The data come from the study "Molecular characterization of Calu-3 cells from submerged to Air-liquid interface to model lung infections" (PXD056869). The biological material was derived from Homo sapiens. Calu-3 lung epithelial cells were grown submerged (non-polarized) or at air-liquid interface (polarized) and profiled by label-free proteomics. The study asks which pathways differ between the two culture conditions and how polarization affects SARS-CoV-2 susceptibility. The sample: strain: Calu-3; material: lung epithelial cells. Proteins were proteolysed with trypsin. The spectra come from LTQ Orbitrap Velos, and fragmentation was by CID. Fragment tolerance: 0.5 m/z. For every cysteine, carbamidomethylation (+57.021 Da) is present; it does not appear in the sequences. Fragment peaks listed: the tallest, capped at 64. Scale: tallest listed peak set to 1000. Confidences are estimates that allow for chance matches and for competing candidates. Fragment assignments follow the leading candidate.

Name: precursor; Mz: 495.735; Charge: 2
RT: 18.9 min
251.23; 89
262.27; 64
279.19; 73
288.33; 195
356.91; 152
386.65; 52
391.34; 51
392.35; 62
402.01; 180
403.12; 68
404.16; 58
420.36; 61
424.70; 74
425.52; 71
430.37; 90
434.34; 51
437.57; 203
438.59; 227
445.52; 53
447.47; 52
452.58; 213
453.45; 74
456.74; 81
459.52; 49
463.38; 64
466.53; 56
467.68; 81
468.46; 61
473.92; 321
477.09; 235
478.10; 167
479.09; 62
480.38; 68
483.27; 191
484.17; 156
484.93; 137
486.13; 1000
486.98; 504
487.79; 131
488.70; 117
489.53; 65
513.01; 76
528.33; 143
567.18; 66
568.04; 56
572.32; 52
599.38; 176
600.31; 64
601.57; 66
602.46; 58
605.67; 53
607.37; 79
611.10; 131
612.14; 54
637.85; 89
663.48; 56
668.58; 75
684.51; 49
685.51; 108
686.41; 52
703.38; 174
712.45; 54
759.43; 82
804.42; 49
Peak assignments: {"262.27": "y2", "391.34": "y3", "528.33": "y4", "599.38": "y5", "712.45": "y6", "356.91": "y6++", "279.19": "b2", "251.23": "a2"}
Assignment: DYLAHESR (probable, 90%)
PTMs: none
Calculated monoisotopic mass: 989.4567 Da
Bond coverage: 5 of 7
Protein: Coatomer subunit epsilon (COPE, O14579)
Protein positions: 89-96
Protein's organism: Homo sapiens
Precursor neutral mass: 989.455 Da
Specificity: one end was not made by the enzyme
Residues whose order the peaks leave open: D1-Y2, S7-R8